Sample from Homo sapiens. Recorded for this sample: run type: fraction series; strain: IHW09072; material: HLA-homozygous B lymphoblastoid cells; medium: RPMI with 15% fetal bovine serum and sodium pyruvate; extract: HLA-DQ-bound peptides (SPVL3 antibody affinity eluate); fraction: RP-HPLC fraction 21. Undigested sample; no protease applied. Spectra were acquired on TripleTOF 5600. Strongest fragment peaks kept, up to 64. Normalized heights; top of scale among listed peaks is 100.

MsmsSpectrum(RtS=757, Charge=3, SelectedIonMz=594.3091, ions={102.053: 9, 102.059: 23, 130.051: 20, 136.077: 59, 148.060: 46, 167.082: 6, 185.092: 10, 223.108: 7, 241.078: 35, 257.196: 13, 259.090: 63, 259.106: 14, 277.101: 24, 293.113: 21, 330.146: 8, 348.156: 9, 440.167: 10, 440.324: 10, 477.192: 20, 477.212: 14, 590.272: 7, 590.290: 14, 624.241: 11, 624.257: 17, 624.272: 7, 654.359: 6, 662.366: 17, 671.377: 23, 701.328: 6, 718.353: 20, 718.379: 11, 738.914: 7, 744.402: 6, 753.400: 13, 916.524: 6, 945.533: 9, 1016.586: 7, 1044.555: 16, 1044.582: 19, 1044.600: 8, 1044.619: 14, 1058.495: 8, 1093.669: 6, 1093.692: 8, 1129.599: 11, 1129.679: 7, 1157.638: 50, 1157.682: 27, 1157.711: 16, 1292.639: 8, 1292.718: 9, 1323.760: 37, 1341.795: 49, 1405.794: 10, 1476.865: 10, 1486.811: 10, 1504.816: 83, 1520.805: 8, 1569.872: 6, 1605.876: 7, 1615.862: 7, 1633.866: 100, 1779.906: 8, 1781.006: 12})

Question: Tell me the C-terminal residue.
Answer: It is glutamate (E).

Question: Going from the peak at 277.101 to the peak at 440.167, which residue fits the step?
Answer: Observed 163.066, residue mass 163.063, matched to tyrosine (Y).

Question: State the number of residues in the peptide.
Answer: Peptide length = 15 residues.

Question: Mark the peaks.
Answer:
ion	m/z
y_1	148.060
y_2	277.101
y_3	440.167
y_5	624.257
b_4	477.212
b_5	590.290
b_6	718.353
b_8	945.533
b_9	1044.582
b_10	1157.682
b_12^2+	671.377
b_13	1504.816
b_14	1633.866
y_1-18	130.051
y_2-18	259.090
b_6-64	654.359
b_6-17	701.328
b_10-64	1093.669
b_12-18	1323.760
b_12-18^2+	662.366
b_13-18	1486.811
b_13-17^2+	744.402
b_14-18	1615.862
a_9	1016.586
a_10	1129.679
internal PS-18	167.082
internal PS	185.092
internal YE	293.113
internal PSY-18	330.146
internal PSY	348.156
internal KVVL	440.324
Y immonium	136.077

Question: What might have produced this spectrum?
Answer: NSKM[Oxidation]LQKVVLPSYEE
P(correct): 0.99
Next best: nothing close